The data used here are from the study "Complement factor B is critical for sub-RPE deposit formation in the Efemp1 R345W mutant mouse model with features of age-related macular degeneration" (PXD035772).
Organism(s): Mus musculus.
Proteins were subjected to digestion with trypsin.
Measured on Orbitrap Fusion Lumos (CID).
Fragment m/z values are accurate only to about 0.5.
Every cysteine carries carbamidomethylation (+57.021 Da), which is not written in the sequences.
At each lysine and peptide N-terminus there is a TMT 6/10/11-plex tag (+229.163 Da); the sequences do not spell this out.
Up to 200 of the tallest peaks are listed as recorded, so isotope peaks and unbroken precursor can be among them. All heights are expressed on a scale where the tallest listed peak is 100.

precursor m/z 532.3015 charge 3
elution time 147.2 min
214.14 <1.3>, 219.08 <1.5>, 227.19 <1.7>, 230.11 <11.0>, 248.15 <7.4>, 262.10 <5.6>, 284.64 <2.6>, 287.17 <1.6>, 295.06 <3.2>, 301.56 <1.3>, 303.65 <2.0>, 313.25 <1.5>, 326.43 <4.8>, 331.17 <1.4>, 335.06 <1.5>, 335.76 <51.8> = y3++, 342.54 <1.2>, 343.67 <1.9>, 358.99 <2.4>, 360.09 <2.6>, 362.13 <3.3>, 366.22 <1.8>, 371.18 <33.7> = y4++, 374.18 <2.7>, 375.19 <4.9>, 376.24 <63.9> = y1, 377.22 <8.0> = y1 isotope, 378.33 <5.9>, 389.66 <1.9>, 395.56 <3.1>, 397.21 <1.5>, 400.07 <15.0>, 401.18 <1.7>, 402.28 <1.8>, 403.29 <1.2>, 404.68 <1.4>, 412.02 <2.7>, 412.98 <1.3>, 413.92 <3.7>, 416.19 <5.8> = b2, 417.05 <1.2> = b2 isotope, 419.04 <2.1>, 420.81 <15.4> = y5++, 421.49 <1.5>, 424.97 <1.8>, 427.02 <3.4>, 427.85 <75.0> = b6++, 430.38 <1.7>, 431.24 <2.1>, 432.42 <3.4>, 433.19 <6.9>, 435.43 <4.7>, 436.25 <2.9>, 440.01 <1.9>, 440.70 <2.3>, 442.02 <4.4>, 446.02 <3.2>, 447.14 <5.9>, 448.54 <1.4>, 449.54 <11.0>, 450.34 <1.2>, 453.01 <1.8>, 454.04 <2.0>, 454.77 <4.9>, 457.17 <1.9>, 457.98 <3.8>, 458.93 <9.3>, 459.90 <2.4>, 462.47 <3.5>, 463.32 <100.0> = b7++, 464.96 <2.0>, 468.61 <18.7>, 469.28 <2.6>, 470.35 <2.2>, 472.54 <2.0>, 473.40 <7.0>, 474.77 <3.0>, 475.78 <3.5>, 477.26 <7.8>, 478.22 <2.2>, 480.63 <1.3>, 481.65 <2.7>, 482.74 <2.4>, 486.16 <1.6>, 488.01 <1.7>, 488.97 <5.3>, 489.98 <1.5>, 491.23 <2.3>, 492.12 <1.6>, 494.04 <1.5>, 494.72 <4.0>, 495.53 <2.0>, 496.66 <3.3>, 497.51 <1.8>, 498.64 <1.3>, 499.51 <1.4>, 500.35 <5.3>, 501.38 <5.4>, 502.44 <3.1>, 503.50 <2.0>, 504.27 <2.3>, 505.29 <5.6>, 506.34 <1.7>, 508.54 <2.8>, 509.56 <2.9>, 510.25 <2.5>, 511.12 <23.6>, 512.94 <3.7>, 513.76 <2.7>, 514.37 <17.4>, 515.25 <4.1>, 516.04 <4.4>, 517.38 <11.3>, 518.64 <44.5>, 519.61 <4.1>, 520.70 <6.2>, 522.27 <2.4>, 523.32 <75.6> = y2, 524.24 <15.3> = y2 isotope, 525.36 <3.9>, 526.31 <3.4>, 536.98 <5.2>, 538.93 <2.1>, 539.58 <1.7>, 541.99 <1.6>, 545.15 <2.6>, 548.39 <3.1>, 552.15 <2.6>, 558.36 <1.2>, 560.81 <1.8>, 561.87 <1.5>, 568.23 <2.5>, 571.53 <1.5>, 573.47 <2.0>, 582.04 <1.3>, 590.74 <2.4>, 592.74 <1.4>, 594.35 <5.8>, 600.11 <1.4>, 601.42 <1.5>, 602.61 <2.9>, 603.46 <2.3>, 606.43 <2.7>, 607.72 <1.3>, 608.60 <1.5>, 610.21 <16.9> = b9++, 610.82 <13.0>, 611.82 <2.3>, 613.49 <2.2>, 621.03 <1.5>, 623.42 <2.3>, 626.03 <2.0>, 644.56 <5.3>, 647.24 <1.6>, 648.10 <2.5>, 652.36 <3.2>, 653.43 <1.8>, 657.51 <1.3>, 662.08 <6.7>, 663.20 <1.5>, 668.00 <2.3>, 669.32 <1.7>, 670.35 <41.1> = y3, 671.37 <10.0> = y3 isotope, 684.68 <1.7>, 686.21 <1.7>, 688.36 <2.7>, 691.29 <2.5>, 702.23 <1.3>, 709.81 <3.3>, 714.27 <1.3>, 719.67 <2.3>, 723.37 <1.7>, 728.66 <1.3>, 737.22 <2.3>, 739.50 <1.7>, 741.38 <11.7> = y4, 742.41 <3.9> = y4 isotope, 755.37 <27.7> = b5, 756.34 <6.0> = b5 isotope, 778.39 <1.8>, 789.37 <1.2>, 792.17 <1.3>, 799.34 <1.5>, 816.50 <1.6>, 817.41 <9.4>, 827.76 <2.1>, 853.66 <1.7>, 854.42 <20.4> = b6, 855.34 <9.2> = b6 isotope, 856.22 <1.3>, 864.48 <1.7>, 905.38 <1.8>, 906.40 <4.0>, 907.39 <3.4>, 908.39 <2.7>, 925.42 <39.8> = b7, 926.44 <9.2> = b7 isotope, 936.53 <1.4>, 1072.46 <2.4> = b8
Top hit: GEIPEVAFM(+15.99)K
Probability: 99%
Theoretical neutral mass: 1593.8842 Da
Precursor error: -1.0 ppm
Intensity explained: 51%
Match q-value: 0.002
Taxon: Mus musculus
Measured neutral mass: 1593.883 Da
Order not shown by the fragments: G1-E2, I3-E5